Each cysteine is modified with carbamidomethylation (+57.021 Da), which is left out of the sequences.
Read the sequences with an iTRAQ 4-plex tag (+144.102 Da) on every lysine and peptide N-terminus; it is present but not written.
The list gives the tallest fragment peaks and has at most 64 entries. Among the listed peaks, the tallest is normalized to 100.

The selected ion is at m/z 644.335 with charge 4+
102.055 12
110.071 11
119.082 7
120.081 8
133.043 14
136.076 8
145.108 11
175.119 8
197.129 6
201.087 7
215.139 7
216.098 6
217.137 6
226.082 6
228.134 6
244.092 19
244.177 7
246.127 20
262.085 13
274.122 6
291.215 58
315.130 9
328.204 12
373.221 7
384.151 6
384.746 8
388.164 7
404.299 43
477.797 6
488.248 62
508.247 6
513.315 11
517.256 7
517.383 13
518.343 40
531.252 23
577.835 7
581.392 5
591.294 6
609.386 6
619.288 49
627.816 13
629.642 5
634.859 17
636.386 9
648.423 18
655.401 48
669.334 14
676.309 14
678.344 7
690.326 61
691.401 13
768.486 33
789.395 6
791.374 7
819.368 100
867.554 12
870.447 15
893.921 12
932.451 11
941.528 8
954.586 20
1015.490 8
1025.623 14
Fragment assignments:
| m/z | ion |
|---|---|
| 291.22 | y1 |
| 404.30 | y2 |
| 518.34 | y3 |
| 655.40 | y4 |
| 328.20 | y4++ |
| 768.49 | y5 |
| 384.75 | y5++ |
| 867.55 | y6 |
| 954.59 | y7 |
| 477.80 | y7++ |
| 1025.62 | y8 |
| 513.32 | y8++ |
| 577.84 | y9++ |
| 634.86 | y10++ |
| 691.40 | y11++ |
| 244.18 | b1 |
| 373.22 | b2 |
| 488.25 | b3 |
| 619.29 | b4 |
| 690.33 | b5 |
| 819.37 | b6 |
| 932.45 | b7 |
| 1015.49 | b8-H2O |
| 591.29 | a4 |
| 791.37 | a6 |
| 197.13 | int(LT-H2O) |
| 201.09 | int(AE) |
| 215.14 | int(LT) |
| 216.10 | int(NE-CO) |
| 226.08 | int(NE-H2O) |
| 228.13 | int(LN) |
| 244.09 | int(NE) |
| 246.13 | int(CL-CO) |
| 262.09 | int(TC) |
| 274.12 | int(CL) |
| 315.13 | int(NEA) |
| 388.16 | int(CLN) |
| 102.06 | E immonium |
| 110.07 | H immonium |
| 133.04 | C(cam) immonium |
| 145.11 | intact tag |
Best candidate: VEDMAELTCLNEASVLHNLK, near certain, 99%
Monoisotopic mass: 2573.3073 Da
Bond coverage: 18 of 19

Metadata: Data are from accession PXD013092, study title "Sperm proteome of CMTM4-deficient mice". Taxonomy: Mus musculus. Sample conditions: material: sperm; itraq mix: Cmtm4 knockout and wild type. Cleavage enzyme: trypsin. Note that the instrument was Q Exactive.